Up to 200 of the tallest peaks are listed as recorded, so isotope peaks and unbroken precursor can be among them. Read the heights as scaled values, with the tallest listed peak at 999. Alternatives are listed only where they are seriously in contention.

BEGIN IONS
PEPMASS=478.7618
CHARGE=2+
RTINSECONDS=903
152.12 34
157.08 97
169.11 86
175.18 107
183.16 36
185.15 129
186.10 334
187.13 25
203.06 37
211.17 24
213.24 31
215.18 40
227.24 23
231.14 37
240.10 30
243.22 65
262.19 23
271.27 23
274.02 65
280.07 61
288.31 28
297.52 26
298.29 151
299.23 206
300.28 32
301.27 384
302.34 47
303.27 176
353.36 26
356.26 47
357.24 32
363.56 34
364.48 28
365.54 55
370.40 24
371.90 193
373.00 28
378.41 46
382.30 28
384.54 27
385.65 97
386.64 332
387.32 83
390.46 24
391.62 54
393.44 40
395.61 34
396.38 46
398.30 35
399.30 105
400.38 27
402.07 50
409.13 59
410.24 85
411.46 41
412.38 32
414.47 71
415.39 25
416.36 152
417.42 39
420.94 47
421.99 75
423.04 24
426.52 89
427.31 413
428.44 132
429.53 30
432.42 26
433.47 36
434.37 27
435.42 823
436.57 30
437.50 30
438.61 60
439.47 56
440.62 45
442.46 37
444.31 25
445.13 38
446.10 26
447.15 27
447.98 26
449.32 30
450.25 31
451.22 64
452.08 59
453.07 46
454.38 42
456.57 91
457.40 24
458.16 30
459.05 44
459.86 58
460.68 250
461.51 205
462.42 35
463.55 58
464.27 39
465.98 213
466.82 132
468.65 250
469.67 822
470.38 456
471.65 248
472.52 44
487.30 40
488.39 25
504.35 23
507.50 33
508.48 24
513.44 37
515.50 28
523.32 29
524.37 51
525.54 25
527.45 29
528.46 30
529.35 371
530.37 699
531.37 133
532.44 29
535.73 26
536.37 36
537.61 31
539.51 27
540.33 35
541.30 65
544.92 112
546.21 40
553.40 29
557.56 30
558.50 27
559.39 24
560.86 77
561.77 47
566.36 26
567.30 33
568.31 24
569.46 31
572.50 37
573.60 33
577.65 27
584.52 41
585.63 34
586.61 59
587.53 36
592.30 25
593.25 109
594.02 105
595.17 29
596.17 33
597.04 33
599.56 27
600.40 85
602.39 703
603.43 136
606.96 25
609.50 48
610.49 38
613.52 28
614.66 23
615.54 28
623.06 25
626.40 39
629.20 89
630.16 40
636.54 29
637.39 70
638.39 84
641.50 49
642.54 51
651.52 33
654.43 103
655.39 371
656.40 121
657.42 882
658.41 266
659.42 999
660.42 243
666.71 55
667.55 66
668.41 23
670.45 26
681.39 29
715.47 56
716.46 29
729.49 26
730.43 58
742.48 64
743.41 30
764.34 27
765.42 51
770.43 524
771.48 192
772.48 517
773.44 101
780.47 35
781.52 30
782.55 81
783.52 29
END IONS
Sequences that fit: {"SPIENIQR": "near certain"}
Precursor error: +0.4 ppm | Taxon: Homo sapiens | Stretches of unproven order: none
Identified fragments: y1 175.18, y2 303.27, y3 416.36, y4 530.37, y5 659.42, y6 772.48, y6(2+) 386.64, y7(2+) 435.42, b2 185.15, b3 298.29, b4 427.31, b5 541.30, b6 654.43, b7 782.55, a2 or y1-H2O 157.08, y3-NH3 or a4 399.30, p-H2O(2+) 469.67, y3 isotope 417.42, b4 isotope 428.44, y4 isotope 531.37, y5 isotope 660.42, y6 isotope 773.44, b7 isotope 783.52

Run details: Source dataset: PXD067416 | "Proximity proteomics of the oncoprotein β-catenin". This one is from Homo sapiens. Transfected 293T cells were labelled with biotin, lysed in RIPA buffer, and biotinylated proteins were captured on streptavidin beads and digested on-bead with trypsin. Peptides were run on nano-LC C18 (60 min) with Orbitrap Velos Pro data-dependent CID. Conditions of this sample: strain: HEK293T; material: cells, streptavidin pull-down of biotinylated proteins; genotype: BioID-CTNNB1 fusion, transient; treatment: biotin; dose: 50 µM biotin; time: 18 h biotin labelling; medium: DMEM with 10% fetal bovine serum. Enzyme used for proteolysis: trypsin. Mass spectrometer: LTQ Orbitrap Velos. Fragmentation method: CID. Expect fragment mass errors of up to 0.5 m/z.